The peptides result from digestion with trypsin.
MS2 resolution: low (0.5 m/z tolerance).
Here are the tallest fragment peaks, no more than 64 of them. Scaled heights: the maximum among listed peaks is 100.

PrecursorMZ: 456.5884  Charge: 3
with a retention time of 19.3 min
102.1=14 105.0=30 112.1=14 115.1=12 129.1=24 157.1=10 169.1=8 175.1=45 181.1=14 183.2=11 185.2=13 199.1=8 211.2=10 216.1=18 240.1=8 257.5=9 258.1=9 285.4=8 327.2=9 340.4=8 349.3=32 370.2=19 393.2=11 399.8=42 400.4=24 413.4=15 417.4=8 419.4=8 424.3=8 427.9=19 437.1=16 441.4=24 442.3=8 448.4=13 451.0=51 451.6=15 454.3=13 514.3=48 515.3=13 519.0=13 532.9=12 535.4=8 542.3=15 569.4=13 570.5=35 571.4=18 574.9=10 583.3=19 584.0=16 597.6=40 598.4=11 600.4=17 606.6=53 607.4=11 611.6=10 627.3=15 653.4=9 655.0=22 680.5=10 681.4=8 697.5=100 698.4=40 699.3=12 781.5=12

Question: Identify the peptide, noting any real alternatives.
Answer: RAAAAEGARPLER - very high, 99%

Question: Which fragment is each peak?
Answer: 175.1 is y1 | 417.4 is y3 | 514.3 is y4 | 399.8 is y7++ | 535.4 is y10++ | 606.6 is y12++ | 370.2 is b4 | 441.4 is b5 | 627.3 is b7 | 427.9 is b9++ | 532.9 is b11++ | 597.6 is b12++ | 653.4 is y5-NH3 | 781.5 is y7-NH3 | 211.2 is b2-NH3 | 424.3 is b5-NH3 | 129.1 is a1 | 451.0 is precursor-H2O+++ | 442.3 is b5 13C | 515.3 is y4 13C

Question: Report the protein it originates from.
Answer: Mannosyl-oligosaccharide glucosidase (Mogs, Q80UM7), residues 9 to 21.

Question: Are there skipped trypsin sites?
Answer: 1 (after R1).

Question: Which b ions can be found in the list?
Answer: b4, b5, b7, b9, b11 and b12.

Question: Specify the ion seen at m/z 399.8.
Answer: m/z 399.8 is y7++: the last 7 residues (GARPLER), charge 2+.